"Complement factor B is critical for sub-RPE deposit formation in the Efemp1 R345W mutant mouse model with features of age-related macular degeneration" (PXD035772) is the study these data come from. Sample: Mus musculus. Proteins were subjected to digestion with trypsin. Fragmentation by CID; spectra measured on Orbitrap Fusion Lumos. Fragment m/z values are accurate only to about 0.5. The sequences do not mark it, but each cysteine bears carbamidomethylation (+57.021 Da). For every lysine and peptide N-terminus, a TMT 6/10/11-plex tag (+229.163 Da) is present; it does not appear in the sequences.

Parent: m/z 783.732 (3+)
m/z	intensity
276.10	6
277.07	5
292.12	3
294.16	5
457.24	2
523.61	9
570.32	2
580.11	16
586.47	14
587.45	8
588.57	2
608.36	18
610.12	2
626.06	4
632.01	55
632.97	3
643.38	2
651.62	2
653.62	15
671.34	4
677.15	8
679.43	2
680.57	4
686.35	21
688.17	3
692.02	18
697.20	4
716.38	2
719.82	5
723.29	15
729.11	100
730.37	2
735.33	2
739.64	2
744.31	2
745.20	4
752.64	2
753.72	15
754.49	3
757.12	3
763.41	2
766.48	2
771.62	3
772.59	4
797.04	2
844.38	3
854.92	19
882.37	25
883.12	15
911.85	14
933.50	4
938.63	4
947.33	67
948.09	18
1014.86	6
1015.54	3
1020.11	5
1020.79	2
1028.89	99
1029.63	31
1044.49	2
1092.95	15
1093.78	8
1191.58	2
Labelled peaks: b17 3+ 729.11; b16 2+ 1028.89; b15 2+ 947.33; b15 3+ 632.01; b16 3+ or a4 686.35; b13 2+ 854.92; b14 3+ 608.36; b8 2+ 580.11; b9 2+ 653.62; b11 2+ 753.72; b17 2+ 1092.95; b14 2+ 911.85; b7 2+ 523.61; y2-H2O 276.10; y2 294.16; y7 844.38; y10 1191.58; b12 2+ 797.04; y3 457.24; y9 1044.49; b3 643.38
Peptide candidates:
#1 RQEAPPHIFSISDNAYQF (99%)
PTMs: only the fixed ones
Molecular formula: C104[13C]4H158N27[15N]O31
Monoisotopic mass: 2348.1752 Da
Explained intensity: 65%
Cleavages seen: 11 of 17
Observed mass: 2348.174 Da
Termini: one end was not made by the enzyme
Order not shown by the fragments: R1-E3, A4-H7, S10-I11